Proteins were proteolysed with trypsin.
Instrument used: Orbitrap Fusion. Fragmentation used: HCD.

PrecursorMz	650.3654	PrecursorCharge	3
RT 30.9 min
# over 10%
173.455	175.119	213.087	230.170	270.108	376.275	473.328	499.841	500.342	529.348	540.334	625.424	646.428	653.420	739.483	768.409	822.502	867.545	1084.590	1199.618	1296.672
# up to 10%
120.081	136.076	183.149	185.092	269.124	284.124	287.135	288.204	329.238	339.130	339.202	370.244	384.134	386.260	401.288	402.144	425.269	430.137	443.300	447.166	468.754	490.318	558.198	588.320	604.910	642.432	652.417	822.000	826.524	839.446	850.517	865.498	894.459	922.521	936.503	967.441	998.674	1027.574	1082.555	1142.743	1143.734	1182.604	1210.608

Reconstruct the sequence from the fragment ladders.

The neutral mass calculated from the precursor m/z 650.3654 and charge 3+ is 1948.074 Da.

Start at 19.018 (water plus a proton) and follow the y series from the C-terminus:
y1 175.119: +156.101 = R
y2 288.204: +113.085 = L/I
y3 401.288: +113.084 = L/I
y4 529.348: +128.060 = Q
y5 642.432: +113.084 = L/I
y6 739.483: +97.051 = P
y7 867.545: +128.062 = Q
y8 1027.574: +160.029 = C(+57.02)
y9 1084.590: +57.016 = G
y10 1199.618: +115.028 = D
y11 1296.672: +97.054 = P
MH+ - last y ion: 652.41 = residues not identified by this step

b ladder, read from the N-terminal end, beginning with a proton (1.007):
b1 329.238: +328.231 = V with the terminal +229.16
b2 386.260: +57.022 = G
b4 540.334: +154.074 = possibly G + P (order not shown)
b5 653.420: +113.086 = L/I
b7 865.498: +212.078 = possibly D + P (order not shown)
b8 922.521: +57.023 = G
b9 1082.555: +160.034 = C(+57.02)
b10 1210.608: +128.053 = Q

Together the steps give (tmt)-VG[154.074]LPDGC(cam)QPLQLLR, with each open stretch written as its mass. L = Leu or Ile.

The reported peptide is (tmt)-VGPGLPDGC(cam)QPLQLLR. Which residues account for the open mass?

- PG: calculated 154.074, observed 154.074
Total: 1948.077 Da calculated, 1948.074 Da from the precursor.

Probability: 99%
Fragment ions: 175.119: y1, 288.204: y2, 401.288: y3, 529.348: y4, 642.432: y5, 739.483: y6, 370.244: y6++, 867.545: y7, 1027.574: y8, 1084.590: y9, 1199.618: y10, 1296.672: y11, 329.238: b1, 386.260: b2, 540.334: b4, 653.420: b5, 865.498: b7, 922.521: b8, 1082.555: b9, 1210.608: b10, 850.517: y7-NH3, 1182.604: y10-NH3, 625.424: a5, 185.092: int. PD-CO, 213.087: int. PD, 270.108: int. PDG, 339.202: int. QPL, 430.137: int. PDGC(cam), 558.198: int. PDGC(cam)Q, 230.170: cleaved tag